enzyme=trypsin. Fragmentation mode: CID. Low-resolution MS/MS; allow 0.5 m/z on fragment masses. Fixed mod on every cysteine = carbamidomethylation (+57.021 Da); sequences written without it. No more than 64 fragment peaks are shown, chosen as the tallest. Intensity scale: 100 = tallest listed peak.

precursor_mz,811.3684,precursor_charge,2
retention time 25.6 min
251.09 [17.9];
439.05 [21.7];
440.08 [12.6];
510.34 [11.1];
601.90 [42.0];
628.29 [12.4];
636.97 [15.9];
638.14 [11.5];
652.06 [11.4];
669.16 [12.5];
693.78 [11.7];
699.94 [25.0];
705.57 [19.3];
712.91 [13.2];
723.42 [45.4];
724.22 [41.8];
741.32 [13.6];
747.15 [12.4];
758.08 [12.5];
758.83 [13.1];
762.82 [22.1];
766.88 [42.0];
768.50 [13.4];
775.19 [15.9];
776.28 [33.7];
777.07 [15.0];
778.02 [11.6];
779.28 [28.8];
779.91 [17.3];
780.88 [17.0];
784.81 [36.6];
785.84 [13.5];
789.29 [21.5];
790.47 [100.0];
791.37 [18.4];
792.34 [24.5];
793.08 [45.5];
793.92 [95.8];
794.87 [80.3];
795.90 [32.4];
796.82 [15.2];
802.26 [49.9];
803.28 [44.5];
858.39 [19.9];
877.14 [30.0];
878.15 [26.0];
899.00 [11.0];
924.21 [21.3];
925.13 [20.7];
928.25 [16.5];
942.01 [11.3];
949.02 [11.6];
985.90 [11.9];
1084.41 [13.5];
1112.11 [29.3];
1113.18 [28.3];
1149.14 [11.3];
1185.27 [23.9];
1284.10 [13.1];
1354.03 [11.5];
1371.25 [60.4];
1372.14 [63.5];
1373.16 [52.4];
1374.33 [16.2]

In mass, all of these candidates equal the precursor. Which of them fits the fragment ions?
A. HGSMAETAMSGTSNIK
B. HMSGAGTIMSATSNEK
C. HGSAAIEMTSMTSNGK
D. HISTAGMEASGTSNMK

D
b and y ions matched: 0 for A, 1 for B, 3 for C and 11 for D.

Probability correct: 99%
Peak assignments:
y6: 636.97
y9: 924.21
y11: 1112.11
y13: 1284.10
y14: 1371.25
b2: 251.09
b4: 439.05
prec-H2O^2: 802.26
y14+i: 1372.14